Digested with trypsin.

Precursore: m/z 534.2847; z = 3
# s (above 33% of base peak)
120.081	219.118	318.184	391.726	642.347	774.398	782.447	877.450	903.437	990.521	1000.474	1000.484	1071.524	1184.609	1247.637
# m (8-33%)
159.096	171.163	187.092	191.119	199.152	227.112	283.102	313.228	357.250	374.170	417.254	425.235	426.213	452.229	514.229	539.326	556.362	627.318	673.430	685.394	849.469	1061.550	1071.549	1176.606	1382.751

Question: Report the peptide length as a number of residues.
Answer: Residues: 14.

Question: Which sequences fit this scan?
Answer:
* AFVVLAPEFLSHDR (secure)

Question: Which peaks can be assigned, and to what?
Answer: 514.229 is y4 | 627.318 is y5 | 774.398 is y6 | 903.437 is y7 | 452.229 is y7²⁺ | 1000.484 is y8 | 1071.524 is y9 | 1184.609 is y10 | 642.347 is y11²⁺ | 1382.751 is y12 | 219.118 is b2 | 318.184 is b3 | 417.254 is b4 | 191.119 is a2 | 374.170 is int PEF | 120.081 is F immonium

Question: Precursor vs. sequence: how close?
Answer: Using the theoretical m/z of 534.2876, one obtains an error of -5.4 ppm.